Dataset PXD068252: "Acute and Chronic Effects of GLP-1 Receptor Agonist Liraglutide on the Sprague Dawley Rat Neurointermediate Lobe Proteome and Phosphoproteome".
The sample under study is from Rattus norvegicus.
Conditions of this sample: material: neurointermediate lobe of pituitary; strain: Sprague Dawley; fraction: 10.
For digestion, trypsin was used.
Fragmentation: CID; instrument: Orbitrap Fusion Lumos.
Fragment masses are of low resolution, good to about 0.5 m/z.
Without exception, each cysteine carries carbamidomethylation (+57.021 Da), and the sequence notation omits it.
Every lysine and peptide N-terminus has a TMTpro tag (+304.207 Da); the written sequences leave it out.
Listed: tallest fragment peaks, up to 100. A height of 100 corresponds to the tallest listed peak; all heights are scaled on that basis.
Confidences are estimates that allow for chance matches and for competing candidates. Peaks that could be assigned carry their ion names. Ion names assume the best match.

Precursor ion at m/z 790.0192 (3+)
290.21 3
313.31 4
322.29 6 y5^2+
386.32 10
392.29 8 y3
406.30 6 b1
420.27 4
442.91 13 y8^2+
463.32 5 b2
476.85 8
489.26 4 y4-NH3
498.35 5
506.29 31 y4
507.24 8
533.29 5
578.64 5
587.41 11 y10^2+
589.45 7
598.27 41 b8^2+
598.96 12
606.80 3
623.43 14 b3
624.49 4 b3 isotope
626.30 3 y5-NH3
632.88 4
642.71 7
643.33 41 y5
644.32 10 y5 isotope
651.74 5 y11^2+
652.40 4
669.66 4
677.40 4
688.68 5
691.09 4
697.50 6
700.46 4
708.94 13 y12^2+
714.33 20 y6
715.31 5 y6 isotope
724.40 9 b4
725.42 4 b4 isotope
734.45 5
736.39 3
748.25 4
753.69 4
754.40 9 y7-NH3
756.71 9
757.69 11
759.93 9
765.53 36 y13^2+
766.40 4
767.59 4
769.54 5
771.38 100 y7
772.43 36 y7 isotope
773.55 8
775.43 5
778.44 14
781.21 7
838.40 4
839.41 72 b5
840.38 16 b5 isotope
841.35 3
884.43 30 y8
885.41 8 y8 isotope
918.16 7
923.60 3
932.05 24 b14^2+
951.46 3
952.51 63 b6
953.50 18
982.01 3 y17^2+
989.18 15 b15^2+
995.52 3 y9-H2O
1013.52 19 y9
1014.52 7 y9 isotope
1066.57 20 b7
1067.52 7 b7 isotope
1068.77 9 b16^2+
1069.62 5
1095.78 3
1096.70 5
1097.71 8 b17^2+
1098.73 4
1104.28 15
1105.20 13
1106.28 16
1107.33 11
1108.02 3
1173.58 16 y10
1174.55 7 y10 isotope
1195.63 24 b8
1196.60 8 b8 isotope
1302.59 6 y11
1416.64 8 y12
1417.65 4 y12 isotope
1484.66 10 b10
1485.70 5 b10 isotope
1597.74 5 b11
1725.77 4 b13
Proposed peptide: TGCTDINECEIGAHNCGR [almost certain]
PTMs: only the fixed ones
Formula: C86[13C]7H151N29[15N]2O35S3
Calculated mass: 2367.0327 Da
Intensity explained: 72%
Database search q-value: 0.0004
Protein match: Fibrillin-1 (Fbn1, A6HPX0)
Measured neutral mass: 2367.036 Da